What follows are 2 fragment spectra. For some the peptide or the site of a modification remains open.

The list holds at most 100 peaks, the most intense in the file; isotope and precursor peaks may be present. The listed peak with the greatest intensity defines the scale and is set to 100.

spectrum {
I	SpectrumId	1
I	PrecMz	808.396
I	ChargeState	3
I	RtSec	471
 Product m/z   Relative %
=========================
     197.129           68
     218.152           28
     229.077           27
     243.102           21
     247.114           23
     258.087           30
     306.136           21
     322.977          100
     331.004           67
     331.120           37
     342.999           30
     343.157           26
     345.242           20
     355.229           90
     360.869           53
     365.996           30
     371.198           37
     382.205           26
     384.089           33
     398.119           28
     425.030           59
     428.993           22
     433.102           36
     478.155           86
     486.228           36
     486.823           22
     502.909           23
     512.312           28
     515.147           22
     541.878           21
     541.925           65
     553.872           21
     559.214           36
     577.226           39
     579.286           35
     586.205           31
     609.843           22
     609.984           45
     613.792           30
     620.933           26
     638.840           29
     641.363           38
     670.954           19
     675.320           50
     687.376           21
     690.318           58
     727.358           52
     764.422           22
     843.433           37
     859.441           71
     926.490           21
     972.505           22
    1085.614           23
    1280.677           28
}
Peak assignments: [(727.358, "y8"), (1280.677, "y13"), (331.120, "b3 +SDQ"), (478.155, "b4 +M[+15.9949]"), (577.226, "b5 +V"), (690.318, "b6 +L"), (559.214, "b5-H2O")]
Sequence: SDQM[+15.9949]VLPVPC[+57.0215]LNVINGGSHAGNK (confidence 0.90)
Protein match: Enolase (ENO, Q8IJN7) | Protein positions: 148-170 | Protein's organism: Plasmodium falciparum

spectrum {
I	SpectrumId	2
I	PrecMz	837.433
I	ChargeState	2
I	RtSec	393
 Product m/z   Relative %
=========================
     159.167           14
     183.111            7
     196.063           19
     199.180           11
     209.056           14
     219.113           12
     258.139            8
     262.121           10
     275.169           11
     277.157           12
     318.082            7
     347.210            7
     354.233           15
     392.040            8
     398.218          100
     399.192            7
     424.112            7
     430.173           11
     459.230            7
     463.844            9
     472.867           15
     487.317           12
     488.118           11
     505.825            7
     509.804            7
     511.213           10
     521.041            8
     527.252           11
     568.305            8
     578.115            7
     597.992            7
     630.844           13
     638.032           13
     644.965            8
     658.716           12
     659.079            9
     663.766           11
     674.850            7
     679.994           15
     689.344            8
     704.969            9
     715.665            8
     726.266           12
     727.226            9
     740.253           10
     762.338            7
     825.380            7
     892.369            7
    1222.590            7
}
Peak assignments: [(275.169, "y2 +QK"), (487.317, "y4 +VL"), (398.218, "b3 +LFH")]
Sequence: LFHPEEISSM[+15.9949]VLQK (confidence 0.60)

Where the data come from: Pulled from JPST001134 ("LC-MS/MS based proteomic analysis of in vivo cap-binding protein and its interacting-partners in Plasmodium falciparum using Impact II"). The sample was taken from Plasmodium falciparum 3D7. Peptides were generated by digestion with trypsin. The peptides were measured on impact II.